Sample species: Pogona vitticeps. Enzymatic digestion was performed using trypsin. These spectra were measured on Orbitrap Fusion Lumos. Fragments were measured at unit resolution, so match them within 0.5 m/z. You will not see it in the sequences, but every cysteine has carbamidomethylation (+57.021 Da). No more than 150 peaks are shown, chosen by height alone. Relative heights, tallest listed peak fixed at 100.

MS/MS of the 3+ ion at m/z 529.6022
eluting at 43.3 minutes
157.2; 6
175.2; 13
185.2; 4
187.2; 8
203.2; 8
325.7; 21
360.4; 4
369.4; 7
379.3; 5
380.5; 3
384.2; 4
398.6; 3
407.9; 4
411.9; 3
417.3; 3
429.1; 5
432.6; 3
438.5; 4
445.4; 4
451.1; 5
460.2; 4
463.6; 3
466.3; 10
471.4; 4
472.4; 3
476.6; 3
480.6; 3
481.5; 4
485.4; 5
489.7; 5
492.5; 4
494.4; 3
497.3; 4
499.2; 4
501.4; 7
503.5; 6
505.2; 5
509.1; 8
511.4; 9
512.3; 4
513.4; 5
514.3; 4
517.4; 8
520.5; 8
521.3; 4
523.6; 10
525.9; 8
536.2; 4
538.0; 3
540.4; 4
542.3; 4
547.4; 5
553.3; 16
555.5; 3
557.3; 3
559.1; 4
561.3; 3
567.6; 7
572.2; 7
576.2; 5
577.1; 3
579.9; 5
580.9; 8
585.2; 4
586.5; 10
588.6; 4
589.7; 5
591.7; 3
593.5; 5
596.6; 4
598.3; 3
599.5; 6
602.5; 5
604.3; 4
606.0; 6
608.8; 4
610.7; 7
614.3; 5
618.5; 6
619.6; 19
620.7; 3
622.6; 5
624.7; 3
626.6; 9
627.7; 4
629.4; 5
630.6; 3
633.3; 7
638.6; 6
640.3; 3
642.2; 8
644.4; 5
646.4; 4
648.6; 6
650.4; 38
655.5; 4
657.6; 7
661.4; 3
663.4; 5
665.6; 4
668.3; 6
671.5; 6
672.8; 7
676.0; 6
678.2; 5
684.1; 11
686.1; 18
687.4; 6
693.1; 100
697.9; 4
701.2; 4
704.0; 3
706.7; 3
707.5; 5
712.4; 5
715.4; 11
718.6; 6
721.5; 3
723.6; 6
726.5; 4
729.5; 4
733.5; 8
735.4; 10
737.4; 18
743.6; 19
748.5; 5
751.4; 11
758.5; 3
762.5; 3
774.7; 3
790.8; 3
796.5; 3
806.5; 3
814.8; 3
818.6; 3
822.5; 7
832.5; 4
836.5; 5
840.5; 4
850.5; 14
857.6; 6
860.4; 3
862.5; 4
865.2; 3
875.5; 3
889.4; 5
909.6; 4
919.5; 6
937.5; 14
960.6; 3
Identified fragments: y1 175.2, b2 203.2, y6^2+ 325.7, y3 379.3, y4 466.3, y5 553.3, y12^2+ 619.6, y6 650.4, y13-18^2+ 684.1, y13^2+ 693.1, y7 737.4, y14^2+ 743.6, b7 751.4, y8 836.5, b8 850.5, b9 937.5
Likeliest peptide: TTFSRASVSPSSGFR
Confidence: 99%
Mods: none
Calculated monoisotopic mass: 1585.7849 Da
Error: -0.1 ppm
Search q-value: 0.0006
Source protein: Neurofilament medium polypeptide (NEFM, A0A6J0SBA8)
Position in protein: 21-35
Organism: Pogona vitticeps